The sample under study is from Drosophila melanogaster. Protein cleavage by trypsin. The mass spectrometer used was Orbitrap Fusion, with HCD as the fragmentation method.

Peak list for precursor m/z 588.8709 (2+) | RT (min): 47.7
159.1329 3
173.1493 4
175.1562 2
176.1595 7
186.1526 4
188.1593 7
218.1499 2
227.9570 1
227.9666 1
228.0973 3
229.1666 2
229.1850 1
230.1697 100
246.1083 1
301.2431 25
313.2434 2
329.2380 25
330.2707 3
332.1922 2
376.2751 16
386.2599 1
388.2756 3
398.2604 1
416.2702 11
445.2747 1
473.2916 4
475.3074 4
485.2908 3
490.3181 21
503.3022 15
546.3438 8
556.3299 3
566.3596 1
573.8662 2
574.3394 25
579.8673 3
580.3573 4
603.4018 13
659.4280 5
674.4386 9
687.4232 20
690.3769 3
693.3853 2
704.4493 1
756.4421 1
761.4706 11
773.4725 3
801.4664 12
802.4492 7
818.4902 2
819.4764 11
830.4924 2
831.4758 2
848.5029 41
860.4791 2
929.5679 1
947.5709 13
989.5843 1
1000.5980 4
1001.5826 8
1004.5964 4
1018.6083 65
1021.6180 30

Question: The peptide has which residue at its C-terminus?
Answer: The residue is lysine (K).

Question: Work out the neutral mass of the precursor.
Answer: First m/z − 1.00728, then × 2: 1175.727 Da.

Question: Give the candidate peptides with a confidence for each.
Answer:
1) [TMT6plex]-VSSALNK[TMT6plex] (secure, 99%)

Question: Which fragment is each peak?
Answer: 230.17 cleaved tag, 848.50 y_6, 301.24 a_1, 329.24 b_1, 574.34 b_4, 490.32 y_2, 687.42 b_5, 376.28 y_1, 503.30 b_3, 603.40 y_3, 801.47 b_6, 416.27 b_2, 761.47 y_5, 674.44 y_4, 546.34 a_4, 659.43 a_5, 475.31 a_3, 580.36 parent-NH3++, 473.29 y_2-NH3, 579.87 parent-H2O++, 556.33 b_4-H2O, 228.10 internal-SSA-H2O, 388.28 a_2, 485.29 b_3-H2O, 773.47 a_6, 831.48 y_6-NH3, 830.49 y_6-H2O, 246.11 internal-SSA, 398.26 b_2-H2O